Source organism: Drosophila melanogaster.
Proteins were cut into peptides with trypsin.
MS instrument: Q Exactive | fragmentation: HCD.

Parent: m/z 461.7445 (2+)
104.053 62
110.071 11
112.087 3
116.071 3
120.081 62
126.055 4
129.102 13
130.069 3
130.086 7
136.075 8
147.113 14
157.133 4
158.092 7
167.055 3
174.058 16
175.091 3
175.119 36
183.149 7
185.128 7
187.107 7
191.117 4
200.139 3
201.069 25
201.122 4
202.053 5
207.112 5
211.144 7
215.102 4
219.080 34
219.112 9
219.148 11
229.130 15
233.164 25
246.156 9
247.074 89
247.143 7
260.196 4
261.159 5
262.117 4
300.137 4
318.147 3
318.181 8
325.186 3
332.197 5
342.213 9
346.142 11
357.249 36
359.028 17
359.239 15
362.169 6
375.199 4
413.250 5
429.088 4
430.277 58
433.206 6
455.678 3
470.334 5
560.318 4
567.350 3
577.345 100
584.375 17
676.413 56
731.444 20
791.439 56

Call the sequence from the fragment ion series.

The precursor appears at m/z 461.7445 with charge 2+; its neutral mass is 921.474 Da.

For the y series, read from the C-terminus and start from water plus a proton (19.018):
y1 175.119: +156.101 = R
y2 246.156: +71.037 = A
y3 359.239: +113.083 = L/I
y4 430.277: +71.038 = A
y5 577.345: +147.068 = F
y6 676.413: +99.068 = V
y7 791.439: +115.026 = D
From the end of the y ladder to the whole peptide (MH+): 131.04 = M

From a start of one proton (1.007), the b ions read from the N-terminal end:
b2 247.074: +246.067 = a gap consistent with D + M
b3 346.142: +99.068 = V

The matching peptide is MDVFALAR; 921.474 Da is its calculated mass. Caveat: nothing in these steps tells L from I.

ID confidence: 99%
Interpreted peaks:
104.053,imm M
112.087,imm R-NH3
120.081,imm F
157.133,AL-CO internal
158.092,y1-NH3+
175.119,y1+
185.128,AL internal
187.107,DV-CO internal
191.117,FA-CO internal
215.102,DV internal
219.080,a2+
219.112,FA internal
219.148,VF-CO internal
229.130,y2-NH3+
246.156,y2+
247.074,b2+
247.143,VF internal
318.147,a3+
318.181,VFA internal
332.197,FAL internal
342.213,y3-NH3+
346.142,b3+
359.239,y3+
362.169,DVF internal
413.250,y4-NH3+
430.277,y4+
433.206,DVFA internal
560.318,y5-NH3+
577.345,y5+
676.413,y6+
791.439,y7+